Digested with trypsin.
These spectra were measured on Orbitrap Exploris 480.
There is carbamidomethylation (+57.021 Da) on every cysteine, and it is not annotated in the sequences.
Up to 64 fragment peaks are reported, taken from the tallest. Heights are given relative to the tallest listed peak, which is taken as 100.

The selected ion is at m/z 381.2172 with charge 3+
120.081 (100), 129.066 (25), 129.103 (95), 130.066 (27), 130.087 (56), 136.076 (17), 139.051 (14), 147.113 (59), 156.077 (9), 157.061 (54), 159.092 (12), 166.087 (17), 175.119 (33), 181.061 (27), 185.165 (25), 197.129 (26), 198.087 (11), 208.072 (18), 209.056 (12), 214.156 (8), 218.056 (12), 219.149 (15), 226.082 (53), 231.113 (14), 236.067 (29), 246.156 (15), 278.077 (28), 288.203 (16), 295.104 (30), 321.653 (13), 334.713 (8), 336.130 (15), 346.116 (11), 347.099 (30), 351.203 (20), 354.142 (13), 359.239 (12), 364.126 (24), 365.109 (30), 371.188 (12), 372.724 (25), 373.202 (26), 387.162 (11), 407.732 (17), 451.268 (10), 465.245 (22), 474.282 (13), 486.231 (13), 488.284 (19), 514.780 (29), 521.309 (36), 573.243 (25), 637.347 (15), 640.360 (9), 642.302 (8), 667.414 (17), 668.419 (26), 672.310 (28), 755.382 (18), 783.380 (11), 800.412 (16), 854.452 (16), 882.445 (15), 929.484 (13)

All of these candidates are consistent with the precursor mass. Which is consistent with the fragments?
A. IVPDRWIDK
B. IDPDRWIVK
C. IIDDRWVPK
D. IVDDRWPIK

Answer: D
Matched ions (b and y): 4 for A, 3 for B, 2 for C and 6 for D.

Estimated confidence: 0.99
Matched peaks:
  147.11 y1
  407.73 y6++
  929.48 y7
  465.25 y7++
  514.78 y8++
  882.45 b7
  129.10 y1-H2O
  130.09 y1-NH3
  185.17 a2
  854.45 a7
  159.09 immonium W